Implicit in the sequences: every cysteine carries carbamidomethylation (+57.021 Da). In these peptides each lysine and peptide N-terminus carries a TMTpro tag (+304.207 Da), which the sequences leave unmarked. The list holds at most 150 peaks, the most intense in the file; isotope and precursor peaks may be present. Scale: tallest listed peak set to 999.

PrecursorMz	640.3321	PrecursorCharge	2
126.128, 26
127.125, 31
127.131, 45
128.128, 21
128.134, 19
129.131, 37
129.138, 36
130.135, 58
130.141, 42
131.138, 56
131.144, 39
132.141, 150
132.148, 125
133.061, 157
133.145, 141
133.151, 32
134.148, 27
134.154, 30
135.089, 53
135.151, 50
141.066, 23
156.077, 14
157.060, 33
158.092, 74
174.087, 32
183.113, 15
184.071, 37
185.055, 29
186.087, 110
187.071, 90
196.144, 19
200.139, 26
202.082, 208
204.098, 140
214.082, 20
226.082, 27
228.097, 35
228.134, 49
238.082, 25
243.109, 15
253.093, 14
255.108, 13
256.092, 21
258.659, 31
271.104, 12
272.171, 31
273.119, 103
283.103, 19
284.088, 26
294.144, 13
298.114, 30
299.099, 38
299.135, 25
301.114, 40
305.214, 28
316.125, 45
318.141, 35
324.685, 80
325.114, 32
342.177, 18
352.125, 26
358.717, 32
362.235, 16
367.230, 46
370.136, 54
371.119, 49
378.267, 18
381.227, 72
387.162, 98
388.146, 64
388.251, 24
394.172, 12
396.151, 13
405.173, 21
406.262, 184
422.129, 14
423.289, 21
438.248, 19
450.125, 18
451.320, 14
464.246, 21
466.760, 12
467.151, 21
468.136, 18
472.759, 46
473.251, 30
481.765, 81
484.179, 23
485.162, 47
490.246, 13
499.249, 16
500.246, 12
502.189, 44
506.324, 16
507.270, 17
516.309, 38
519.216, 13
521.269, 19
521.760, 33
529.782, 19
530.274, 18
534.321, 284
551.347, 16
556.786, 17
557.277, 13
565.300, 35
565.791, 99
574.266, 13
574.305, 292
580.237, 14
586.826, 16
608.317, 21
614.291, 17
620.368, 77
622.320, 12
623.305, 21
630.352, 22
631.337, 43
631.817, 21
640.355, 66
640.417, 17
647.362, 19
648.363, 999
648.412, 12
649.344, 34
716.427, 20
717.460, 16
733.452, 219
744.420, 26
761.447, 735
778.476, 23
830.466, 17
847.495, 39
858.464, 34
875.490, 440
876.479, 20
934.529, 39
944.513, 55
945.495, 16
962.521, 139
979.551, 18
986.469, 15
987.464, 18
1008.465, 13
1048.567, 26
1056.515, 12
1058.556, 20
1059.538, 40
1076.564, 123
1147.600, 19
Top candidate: TQNINSNAN
Confidence: 0.99
PTMs: only the fixed ones; Error: +0.6 ppm; Bonds covered: 8 of 8; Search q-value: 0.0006; Protein: Cytoskeleton-associated protein 5 (Ckap5, A2AGT5); Location: 1442-1450; Measured neutral mass: 1278.650 Da; Residues whose order the peaks leave open: none
Peak annotations:
648.36  b3
761.45  b4
875.49  b5
534.32  b2
733.45  a4
202.08  int. NS
406.26  b1
132.14  reporter
133.15  reporter
204.10  y2
962.52  b6
132.15  reporter
1076.56  b7
186.09  y2-H2O
273.12  int. SNA
387.16  y4-H2O
187.07  y2-NH3
620.37  a3
388.15  y4-NH3
130.14  reporter
131.14  reporter
944.51  b6-H2O
135.15  reporter
228.13  int. NI
127.13  reporter
316.13  int. NSN
502.19  y5-NH3
130.14  reporter
301.11  y3-NH3
1059.54  b7-NH3
847.50  a5
934.53  a6
131.14  reporter
516.31  b2-H2O
184.07  int. NS-H2O
129.13  reporter
129.14  reporter
318.14  y3
858.46  b5-NH3
133.15  reporter
174.09  int. NS-CO
127.13  reporter
134.15  reporter
298.11  int. NSN-H2O
305.21  intact tag
134.15  reporter
126.13  reporter
200.14  int. NI-CO
1048.57  a7
744.42  b4-NH3
630.35  b3-H2O
405.17  y4
631.82  p-NH3++
128.13  reporter
1058.56  b7-H2O
128.13  reporter
1147.60  b8
342.18  int. NIN
378.27  a1
614.29  y6-H2O
945.50  b6-NH3
506.32  a2
243.11  int. QN
255.11  int. SNA-H2O
519.22  y5

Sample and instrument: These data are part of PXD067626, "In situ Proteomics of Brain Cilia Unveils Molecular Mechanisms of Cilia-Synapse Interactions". Organism of origin: Mus musculus. The sample: extract: streptavidin-enriched biotinylated proteins; fraction: fraction 2. Peptides were generated by digestion with trypsin. The peptide ions were fragmented by HCD.